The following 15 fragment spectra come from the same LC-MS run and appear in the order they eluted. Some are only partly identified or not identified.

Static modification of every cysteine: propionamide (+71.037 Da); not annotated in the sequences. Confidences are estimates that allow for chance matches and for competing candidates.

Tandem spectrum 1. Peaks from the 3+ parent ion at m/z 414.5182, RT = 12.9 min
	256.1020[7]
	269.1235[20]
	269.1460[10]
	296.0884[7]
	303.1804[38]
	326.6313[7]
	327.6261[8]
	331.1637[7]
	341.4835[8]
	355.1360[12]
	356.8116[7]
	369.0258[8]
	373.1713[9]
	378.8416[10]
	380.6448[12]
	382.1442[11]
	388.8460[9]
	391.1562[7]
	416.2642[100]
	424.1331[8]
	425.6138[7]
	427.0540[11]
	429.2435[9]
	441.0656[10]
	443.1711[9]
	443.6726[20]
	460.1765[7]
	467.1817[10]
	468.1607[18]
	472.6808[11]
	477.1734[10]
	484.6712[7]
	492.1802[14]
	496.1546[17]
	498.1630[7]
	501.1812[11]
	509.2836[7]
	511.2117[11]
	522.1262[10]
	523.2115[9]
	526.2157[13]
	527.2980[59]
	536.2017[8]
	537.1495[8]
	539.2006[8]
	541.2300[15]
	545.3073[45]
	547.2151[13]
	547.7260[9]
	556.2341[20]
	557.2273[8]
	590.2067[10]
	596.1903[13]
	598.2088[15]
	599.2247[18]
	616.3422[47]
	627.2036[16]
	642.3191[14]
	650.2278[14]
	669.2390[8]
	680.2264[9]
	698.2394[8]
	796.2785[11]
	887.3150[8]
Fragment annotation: 303.1804 (y2+ +QR), 416.2642 (y3+ +L), 545.3073 (y4+ +E), 616.3422 (y5+ +A), 443.1711 (y7++ +SE[+52.9115]), 527.2980 (y4-H2O+), 331.1637 (internal KDS)
Putative peptide: LKDSEAELQR, carrying an iron(III) ion in place of three protons (+52.911 Da) at an undetermined site, probability 0.90

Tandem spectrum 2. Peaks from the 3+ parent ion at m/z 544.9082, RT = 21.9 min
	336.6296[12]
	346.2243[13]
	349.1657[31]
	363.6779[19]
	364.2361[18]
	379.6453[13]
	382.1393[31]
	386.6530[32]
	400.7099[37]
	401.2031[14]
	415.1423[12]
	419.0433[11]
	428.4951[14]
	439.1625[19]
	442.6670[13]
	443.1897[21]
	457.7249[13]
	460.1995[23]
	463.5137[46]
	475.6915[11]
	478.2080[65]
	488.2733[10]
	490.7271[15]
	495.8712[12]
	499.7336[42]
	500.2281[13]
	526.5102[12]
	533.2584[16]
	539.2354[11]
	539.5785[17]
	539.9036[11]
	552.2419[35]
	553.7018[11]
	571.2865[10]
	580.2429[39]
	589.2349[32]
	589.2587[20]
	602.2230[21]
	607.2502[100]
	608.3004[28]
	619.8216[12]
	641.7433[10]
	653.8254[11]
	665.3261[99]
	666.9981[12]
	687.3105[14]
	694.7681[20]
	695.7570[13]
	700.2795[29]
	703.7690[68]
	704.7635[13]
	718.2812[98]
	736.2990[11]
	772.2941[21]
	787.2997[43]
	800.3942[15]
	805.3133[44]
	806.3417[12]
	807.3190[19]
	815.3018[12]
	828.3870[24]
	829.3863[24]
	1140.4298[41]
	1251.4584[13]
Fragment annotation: 349.1657 (y2+ +CR), 478.2080 (y3+ +E), 607.2502 (y4+ +E), 718.2812 (y5+ +E[-18.0106]), 805.3133 (y6+ +S), 1140.4298 (y9+ +DGY), 703.7690 (y11++ +HE), 364.2361 (b3+ +IIH), 608.3004 (b5+ +ED), 665.3261 (b6+ +G), 828.3870 (b7+ +Y), 460.1995 (y3-H2O+), 589.2349 (y4-H2O+), 700.2795 (y5-H2O+), 787.2997 (y6-H2O+), 475.6915 (y7-H2O++), 1251.4584 (y10-H2O+), 694.7681 (y11-H2O++), 346.2243 (b3-H2O+), 800.3942 (a7+), 539.2354 (prec-NH3+++), 829.3863 (b7+ M+1)
Putative peptide: IIHEDGYSE[-18.0106]EECR, probability 0.60; alternatively IIHEDGYS[-18.0106]EEECR, probability 0.25

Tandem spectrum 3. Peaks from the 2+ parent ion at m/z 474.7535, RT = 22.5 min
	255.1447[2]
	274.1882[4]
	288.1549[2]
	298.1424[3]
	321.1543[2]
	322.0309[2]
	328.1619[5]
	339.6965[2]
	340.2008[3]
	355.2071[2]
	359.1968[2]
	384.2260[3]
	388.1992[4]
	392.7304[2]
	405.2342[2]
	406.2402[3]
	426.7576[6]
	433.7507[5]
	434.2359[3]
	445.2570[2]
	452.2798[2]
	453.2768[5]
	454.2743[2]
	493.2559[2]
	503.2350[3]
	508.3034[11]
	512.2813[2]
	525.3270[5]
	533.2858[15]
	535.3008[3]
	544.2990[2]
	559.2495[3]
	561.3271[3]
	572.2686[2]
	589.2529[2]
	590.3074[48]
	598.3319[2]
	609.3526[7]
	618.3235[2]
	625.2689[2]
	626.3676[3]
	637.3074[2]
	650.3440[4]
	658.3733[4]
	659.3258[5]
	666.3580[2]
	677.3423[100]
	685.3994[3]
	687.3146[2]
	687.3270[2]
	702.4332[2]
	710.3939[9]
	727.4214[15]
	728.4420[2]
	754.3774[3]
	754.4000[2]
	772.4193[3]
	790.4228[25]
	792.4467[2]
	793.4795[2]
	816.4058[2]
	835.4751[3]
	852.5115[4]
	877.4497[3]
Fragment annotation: 274.1882 (y2+ +VR), 405.2342 (y3+ +M), 533.2858 (y5+ +GA), 590.3074 (y6+ +G), 677.3423 (y7+ +S), 790.4228 (y8+ +L), 877.4497 (y9+ +S), 359.1968 (b4+), 388.1992 (y3-NH3+), 659.3258 (y7-H2O+), 772.4193 (y8-H2O+), 288.1549 (internal SLS)
Putative peptide: ASLSGGAMVR, probability 0.99

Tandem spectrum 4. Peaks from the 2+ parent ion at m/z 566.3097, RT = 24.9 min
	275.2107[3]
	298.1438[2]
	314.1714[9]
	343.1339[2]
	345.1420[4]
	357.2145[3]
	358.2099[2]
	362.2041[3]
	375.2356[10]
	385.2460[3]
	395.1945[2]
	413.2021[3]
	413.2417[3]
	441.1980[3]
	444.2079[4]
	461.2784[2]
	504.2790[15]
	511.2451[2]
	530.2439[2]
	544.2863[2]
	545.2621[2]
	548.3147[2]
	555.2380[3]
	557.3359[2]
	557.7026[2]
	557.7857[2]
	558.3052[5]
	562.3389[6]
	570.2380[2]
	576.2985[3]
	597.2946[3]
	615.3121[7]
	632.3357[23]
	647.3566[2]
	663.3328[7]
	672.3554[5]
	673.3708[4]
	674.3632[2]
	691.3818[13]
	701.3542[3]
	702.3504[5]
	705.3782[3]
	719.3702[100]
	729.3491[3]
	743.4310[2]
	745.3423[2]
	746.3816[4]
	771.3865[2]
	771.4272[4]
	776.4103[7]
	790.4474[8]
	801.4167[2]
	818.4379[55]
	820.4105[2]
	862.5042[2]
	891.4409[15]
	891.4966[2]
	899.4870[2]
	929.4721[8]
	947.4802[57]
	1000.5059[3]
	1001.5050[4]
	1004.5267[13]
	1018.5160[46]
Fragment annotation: 375.2356 (y3+ +VTR), 504.2790 (y4+ +E), 632.3357 (y5+ +Q), 719.3702 (y6+ +S), 818.4379 (y7+ +V), 947.4802 (y8+ +E), 1018.5160 (y9+ +A), 314.1714 (b3+ +IAE), 413.2417 (b4+ +V), 358.2099 (y3-NH3+), 615.3121 (y5-NH3+), 701.3542 (y6-H2O+), 801.4167 (y7-NH3+), 929.4721 (y8-H2O+), 1000.5059 (y9-H2O+), 385.2460 (a4+), 557.7857 (prec-NH3++), 345.1420 (internal SQE), 444.2079 (internal EVSQ), 1001.5050 (y9-H2O+ M+1)
Putative peptide: IAEVSQEVTR, probability 0.99

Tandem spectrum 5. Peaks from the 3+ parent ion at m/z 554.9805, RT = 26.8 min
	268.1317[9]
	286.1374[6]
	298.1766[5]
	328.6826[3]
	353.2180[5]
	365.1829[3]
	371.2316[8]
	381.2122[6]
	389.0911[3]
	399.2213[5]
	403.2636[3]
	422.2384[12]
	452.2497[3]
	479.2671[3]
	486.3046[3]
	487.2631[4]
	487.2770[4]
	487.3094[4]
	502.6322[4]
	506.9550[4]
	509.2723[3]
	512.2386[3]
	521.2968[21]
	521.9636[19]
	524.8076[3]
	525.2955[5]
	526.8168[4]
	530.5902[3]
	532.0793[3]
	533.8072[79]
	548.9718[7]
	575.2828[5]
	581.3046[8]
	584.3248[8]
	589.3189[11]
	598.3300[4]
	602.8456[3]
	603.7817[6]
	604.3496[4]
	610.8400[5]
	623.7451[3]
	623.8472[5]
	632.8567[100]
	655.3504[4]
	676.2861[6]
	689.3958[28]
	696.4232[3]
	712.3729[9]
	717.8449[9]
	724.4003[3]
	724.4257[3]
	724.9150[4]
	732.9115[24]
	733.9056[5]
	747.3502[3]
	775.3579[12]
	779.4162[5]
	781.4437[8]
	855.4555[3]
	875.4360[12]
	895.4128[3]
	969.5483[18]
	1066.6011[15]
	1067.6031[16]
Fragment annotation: 486.3046 (y3+ +PK[+114.0429]K), 969.5483 (y7+), 1066.6011 (y8+ +P), 533.8072 (y8++), 584.3248 (y9++ +T), 632.8567 (y10++ +P), 689.3958 (y11++ +L), 732.9115 (y12++ +S), 781.4437 (y13++ +P), 521.2968 (y13+++), 286.1374 (b3+ +TPS), 399.2213 (b4+ +L), 589.3189 (b11++), 598.3300 (y4-NH3+), 855.4555 (y6-NH3+), 524.8076 (y8-H2O++), 525.2955 (y8-NH3++), 623.8472 (y10-H2O++), 724.4003 (y12-NH3++), 268.1317 (b3-H2O+), 381.2122 (b4-H2O+), 371.2316 (a4+), 548.9718 (prec-H2O+++), 298.1766 (internal PSL), 581.3046 (internal PPTRE), 1067.6031 (y8+ M+1)
Putative peptide: TPSLPTPPTREPK[+114.0429]K, probability 0.70; alternatively TPSLPTPPTREPKK[+114.0429], probability 0.20

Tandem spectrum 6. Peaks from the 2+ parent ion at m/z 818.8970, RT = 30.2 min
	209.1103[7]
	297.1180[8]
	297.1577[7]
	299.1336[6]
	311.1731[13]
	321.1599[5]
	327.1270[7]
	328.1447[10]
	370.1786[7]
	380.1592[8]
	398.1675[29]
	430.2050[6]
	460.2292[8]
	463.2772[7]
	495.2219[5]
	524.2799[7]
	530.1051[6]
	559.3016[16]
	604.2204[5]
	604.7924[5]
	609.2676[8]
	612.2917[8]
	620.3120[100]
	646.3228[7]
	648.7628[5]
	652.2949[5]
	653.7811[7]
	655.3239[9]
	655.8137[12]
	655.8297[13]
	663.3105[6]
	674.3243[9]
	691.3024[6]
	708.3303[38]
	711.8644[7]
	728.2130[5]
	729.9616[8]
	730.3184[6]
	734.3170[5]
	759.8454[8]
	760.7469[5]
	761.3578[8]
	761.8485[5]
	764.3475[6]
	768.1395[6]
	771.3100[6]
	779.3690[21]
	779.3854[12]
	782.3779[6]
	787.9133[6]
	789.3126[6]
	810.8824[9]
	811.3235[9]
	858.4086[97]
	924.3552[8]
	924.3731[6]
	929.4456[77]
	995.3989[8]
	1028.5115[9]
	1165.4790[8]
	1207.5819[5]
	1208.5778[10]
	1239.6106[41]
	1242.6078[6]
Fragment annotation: 460.2292 (y6+), 559.3016 (y7+ +V), 674.3243 (y8+ +D), 761.3578 (y9+ +S), 858.4086 (y10+ +P), 929.4456 (y11+ +A), 1028.5115 (y12+ +V), 1239.6106 (y14+ +PN), 620.3120 (y14++), 655.8297 (y15++ +A), 327.1270 (b4+), 398.1675 (b5+ +A), 495.2219 (b6+ +P), 609.2676 (b7+ +N), 708.3303 (b8+ +V), 779.3690 (b9+ +A), 380.1592 (b5-H2O+), 691.3024 (b8-NH3+), 299.1336 (a4+), 297.1577 (internal GAAP), 311.1731 (internal PNV)
Putative peptide: T[-18.0106]DGAAPNVAPSDVGGGGGR, probability 0.55; alternatively TD[-18.0106]GAAPNVAPSDVGGGGGR, probability 0.35

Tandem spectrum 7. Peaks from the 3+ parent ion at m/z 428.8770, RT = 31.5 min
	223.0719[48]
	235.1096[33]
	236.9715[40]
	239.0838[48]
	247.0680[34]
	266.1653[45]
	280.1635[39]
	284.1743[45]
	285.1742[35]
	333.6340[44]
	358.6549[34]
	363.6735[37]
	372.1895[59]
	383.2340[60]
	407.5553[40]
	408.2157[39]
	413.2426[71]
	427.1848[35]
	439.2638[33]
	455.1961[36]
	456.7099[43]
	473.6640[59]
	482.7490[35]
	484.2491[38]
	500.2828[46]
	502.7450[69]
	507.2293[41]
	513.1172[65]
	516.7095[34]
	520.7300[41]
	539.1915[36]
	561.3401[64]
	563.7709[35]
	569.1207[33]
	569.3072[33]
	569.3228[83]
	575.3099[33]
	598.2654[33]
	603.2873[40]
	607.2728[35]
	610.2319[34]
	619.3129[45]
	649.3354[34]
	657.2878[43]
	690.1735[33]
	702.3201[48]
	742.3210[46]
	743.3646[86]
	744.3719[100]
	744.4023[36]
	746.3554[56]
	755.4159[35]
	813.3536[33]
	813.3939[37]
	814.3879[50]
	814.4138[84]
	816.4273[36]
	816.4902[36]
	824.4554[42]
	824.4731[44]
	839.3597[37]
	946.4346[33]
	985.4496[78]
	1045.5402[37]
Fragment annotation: 284.1743 (y2+ +HK), 383.2340 (y3+ +V), 569.3228 (y4+ +W), 743.3646 (y5+ +C), 372.1895 (y5++), 814.4138 (y6+ +A), 985.4496 (y8+ +GN), 266.1653 (y2-H2O+), 363.6735 (y5-NH3++)
Putative peptide: ADLGNACWVHK, probability 0.99

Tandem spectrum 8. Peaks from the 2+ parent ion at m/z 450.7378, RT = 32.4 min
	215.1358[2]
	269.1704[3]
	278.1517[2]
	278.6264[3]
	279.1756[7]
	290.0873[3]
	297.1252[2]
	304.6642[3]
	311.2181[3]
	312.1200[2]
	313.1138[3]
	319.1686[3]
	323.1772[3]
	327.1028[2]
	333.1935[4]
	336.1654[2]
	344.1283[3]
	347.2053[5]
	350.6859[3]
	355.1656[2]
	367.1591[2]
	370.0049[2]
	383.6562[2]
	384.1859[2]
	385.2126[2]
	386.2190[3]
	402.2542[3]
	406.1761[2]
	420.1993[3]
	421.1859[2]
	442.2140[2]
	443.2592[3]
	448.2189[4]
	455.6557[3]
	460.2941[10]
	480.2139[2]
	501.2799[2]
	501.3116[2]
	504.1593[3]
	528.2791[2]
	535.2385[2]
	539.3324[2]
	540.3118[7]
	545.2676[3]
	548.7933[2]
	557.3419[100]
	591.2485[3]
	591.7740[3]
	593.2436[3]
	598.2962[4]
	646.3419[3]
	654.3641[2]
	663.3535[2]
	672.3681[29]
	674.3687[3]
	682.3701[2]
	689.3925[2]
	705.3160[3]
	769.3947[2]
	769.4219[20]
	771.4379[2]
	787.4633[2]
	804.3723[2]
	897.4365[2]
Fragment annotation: 347.2053 (y3+ +TAR), 460.2941 (y4+ +I), 557.3419 (y5+ +P), 279.1756 (y5++), 672.3681 (y6+ +D), 769.4219 (y7+ +P), 385.2126 (y7++), 344.1283 (b3+ +MPD), 443.2592 (y4-NH3+), 539.3324 (y5-H2O+), 540.3118 (y5-NH3+), 654.3641 (y6-H2O+)
Putative peptide: MPDPITAR, probability 0.99

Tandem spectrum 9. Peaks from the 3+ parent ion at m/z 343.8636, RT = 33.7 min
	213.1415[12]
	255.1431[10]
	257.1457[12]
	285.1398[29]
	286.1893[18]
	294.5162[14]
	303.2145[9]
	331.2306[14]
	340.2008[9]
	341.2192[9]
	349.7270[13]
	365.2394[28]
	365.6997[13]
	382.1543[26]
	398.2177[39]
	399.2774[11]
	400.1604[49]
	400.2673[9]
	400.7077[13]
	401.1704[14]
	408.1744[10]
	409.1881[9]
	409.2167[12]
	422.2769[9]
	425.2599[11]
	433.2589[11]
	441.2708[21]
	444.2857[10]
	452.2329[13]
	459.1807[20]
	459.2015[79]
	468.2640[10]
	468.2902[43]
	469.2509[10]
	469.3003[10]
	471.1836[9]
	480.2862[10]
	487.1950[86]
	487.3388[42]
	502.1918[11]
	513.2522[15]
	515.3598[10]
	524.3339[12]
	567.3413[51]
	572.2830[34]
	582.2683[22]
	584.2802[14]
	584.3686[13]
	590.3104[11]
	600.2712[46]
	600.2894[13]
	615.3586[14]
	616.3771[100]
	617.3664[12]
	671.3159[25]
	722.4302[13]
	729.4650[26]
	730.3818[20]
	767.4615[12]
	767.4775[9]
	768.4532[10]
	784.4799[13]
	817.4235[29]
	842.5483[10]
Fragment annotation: 331.2306 (y3+ +LAK), 468.2902 (y4+ +H), 615.3586 (y5+ +F), 730.3818 (y6+ +D), 365.6997 (y6++), 817.4235 (y7+ +S), 409.2167 (y7++), 400.7077 (y7-NH3++)
Putative peptide: VISDFHLAK, probability 0.80

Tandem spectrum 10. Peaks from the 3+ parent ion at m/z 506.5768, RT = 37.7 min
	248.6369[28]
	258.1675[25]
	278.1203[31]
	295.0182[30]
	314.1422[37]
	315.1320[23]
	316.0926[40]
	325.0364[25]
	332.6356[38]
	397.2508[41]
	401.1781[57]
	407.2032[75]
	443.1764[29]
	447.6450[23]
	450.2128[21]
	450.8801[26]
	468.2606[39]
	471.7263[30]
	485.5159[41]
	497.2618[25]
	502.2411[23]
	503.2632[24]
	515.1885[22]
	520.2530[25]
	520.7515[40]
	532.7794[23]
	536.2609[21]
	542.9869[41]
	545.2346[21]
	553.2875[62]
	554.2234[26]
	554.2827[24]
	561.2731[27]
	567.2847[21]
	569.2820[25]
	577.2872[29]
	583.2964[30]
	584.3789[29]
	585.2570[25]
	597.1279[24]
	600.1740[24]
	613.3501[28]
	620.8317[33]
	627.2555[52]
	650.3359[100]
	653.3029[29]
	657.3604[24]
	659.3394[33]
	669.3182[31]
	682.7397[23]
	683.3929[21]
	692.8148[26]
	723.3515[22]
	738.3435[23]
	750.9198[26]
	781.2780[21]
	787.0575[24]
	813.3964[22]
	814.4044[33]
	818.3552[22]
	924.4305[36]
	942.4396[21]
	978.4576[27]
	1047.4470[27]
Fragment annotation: 248.6369 (y4++), 553.2875 (y5+ +G), 650.3359 (y6+ +P), 813.3964 (y7+ +Y), 407.2032 (y7++), 942.4396 (y8+ +E), 471.7263 (y8++), 520.2530 (y9++ +P), 536.2609 (y5-NH3+), 924.4305 (y8-H2O+)
Putative peptide: DLYSPEYPGPSHR, probability 0.99

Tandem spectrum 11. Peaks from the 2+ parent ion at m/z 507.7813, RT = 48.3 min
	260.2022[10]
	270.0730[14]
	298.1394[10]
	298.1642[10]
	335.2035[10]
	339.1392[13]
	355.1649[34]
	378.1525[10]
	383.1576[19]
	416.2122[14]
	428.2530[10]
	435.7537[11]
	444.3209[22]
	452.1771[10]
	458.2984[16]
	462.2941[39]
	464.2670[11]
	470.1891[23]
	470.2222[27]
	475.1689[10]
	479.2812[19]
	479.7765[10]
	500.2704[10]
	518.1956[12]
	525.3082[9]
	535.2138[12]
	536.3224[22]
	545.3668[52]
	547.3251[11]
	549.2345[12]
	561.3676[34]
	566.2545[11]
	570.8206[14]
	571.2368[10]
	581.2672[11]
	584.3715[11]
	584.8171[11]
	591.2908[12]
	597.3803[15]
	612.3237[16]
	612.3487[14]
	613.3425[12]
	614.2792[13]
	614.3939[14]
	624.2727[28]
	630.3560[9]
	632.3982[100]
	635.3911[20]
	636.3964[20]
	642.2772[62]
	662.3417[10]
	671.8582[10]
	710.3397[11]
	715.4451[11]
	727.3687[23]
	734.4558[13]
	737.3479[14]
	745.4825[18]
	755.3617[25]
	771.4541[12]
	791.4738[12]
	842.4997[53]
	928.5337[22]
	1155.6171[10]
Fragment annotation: 444.3209 (y4+), 545.3668 (y5+ +T), 632.3982 (y6+ +S), 745.4825 (y7+ +L), 842.4997 (y8+ +D[-18.0106]), 270.0730 (b3+ +GDD[-18.0106]), 383.1576 (b4+ +L), 470.1891 (b5+ +S), 571.2368 (b6+ +T), 642.2772 (b7+ +A), 755.3617 (b8+ +I), 614.3939 (y6-H2O+), 452.1771 (b5-H2O+), 737.3479 (b8-H2O+), 355.1649 (a4+), 614.2792 (a7+), 727.3687 (a8+), 298.1394 (internal D[-18.0106]LS)
Putative peptide: GDD[-18.0106]LSTAILK, probability 0.80; alternatively GD[-18.0106]DLSTAILK, probability 0.10

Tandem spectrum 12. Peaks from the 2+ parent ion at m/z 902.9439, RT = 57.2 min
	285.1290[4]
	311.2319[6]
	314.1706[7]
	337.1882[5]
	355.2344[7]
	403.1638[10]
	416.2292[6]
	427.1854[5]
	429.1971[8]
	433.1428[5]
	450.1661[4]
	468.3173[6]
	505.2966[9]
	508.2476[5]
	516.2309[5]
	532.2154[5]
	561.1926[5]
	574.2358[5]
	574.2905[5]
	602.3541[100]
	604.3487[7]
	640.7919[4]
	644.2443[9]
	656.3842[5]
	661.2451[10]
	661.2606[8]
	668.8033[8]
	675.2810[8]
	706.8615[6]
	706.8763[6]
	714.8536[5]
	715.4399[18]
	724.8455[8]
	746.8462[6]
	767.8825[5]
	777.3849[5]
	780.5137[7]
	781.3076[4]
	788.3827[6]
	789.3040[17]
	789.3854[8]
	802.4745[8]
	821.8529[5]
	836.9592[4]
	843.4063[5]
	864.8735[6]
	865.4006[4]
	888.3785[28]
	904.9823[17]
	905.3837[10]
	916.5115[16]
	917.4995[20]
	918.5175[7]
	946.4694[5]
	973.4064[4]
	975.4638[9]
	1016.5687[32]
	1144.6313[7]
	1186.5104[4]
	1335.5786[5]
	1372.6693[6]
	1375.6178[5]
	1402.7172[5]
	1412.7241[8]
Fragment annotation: 505.2966 (y5+), 602.3541 (y6+ +P), 715.4399 (y7+ +L), 802.4745 (y8+ +S), 917.4995 (y9+ +N[+0.9840]), 1016.5687 (y10+ +V), 1144.6313 (y11+ +Q), 1402.7172 (y13+ +EE), 403.1638 (b3+ +DIC), 532.2154 (b4+ +E), 661.2451 (b5+ +E), 789.3040 (b6+ +Q), 888.3785 (b7+ +V), 1186.5104 (b10-NH3+), 433.1428 (internal CEE)
Putative peptide: DICEEQVN[+0.9840]SLPGSITK, probability 0.99

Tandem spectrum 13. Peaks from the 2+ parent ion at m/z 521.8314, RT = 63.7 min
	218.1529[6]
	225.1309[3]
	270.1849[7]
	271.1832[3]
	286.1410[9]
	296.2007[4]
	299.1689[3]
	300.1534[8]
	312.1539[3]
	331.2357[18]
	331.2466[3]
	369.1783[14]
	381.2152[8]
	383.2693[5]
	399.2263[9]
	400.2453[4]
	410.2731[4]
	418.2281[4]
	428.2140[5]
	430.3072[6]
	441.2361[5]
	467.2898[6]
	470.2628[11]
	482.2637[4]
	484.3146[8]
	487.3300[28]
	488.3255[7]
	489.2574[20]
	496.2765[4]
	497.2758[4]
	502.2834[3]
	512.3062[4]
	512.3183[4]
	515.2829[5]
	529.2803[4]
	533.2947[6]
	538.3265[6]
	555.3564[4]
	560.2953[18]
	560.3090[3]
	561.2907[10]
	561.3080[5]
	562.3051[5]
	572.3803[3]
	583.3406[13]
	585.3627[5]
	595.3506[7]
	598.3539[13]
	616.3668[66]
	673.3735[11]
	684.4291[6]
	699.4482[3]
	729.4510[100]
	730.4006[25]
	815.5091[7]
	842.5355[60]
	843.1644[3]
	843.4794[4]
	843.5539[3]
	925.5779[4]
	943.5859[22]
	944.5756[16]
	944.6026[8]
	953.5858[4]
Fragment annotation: 218.1529 (y2+ +AK), 331.2357 (y3+ +L), 430.3072 (y4+ +V), 487.3300 (y5+ +G), 616.3668 (y6+ +E), 729.4510 (y7+ +L), 842.5355 (y8+ +I), 943.5859 (y9+ +T), 598.3539 (y6-H2O+), 925.5779 (y9-H2O+), 296.2007 (b3-H2O+), 538.3265 (b5-H2O+), 595.3506 (b6-H2O+), 270.1849 (internal GVL), 286.1410 (internal EGV), 399.2263 (internal LEGV)
Putative peptide: VTILEGVLAK, probability 0.99

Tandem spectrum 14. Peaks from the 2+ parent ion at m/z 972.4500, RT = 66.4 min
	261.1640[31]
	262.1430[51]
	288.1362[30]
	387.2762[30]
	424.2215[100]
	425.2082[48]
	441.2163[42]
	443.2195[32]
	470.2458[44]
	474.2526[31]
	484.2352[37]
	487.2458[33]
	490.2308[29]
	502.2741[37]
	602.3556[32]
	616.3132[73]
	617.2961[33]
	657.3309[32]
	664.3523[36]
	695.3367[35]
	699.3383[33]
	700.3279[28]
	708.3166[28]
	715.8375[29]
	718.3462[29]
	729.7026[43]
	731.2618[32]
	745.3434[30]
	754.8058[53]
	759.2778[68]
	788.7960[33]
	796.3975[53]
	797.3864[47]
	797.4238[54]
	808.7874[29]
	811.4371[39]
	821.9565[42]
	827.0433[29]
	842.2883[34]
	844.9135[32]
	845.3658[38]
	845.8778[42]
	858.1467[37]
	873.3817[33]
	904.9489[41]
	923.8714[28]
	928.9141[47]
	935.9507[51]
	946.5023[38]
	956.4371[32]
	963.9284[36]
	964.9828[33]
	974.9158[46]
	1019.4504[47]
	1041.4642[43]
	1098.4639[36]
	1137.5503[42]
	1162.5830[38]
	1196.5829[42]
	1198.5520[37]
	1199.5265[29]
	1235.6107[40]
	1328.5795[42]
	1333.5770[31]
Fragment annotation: 262.1430 (y2+ +KN[+0.9840]), 425.2082 (y3+ +Y), 700.3279 (y5+ +FQ), 797.3864 (y6+ +P), 1041.4642 (y8+ +DE), 1098.4639 (y9+ +G), 1199.5265 (y10+ +T), 1328.5795 (y11+ +E), 502.2741 (b4+), 616.3132 (b5+ +N), 745.3434 (b6+ +E), 963.9284 (prec-NH3++)
Putative peptide: TCLLNETGDEPFQYKN[+0.9840], probability 0.95

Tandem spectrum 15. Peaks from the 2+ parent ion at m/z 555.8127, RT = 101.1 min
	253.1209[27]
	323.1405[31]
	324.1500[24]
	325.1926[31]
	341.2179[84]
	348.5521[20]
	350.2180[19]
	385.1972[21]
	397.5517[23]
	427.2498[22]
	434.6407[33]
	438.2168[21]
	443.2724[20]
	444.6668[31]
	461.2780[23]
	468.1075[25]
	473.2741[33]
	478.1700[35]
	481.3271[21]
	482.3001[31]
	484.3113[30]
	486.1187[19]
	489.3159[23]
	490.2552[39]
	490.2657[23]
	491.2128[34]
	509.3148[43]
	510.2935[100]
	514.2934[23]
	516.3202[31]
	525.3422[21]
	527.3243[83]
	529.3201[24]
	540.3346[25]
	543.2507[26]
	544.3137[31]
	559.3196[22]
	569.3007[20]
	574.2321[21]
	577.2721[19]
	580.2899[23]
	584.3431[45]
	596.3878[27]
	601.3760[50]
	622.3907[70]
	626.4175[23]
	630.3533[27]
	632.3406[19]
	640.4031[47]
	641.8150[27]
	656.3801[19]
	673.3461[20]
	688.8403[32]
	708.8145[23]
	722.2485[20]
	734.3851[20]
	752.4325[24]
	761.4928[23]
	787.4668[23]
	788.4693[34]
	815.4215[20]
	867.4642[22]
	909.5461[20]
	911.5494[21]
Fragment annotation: 253.1209 (y2+ +AY), 324.1500 (y3+ +A), 527.3243 (b5+), 640.4031 (b6+ +L), 787.4668 (b7+ +F), 509.3148 (b5-H2O+), 510.2935 (b5-NH3+), 622.3907 (b6-H2O+), 911.5494 (b9-H2O+), 341.2179 (internal INL)
Putative peptide: SVINLLFAAY, probability 0.55

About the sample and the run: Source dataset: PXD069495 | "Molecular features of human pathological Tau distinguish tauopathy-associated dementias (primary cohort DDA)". Species of origin: Homo sapiens. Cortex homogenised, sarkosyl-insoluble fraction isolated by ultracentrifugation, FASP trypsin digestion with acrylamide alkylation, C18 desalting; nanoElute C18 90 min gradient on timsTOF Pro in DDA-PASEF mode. Experimental condition: material: cerebral cortex; clinical group: Alzheimer disease; extract: sarkosyl-insoluble fraction. The sample was digested using trypsin. Run on timsTOF Pro.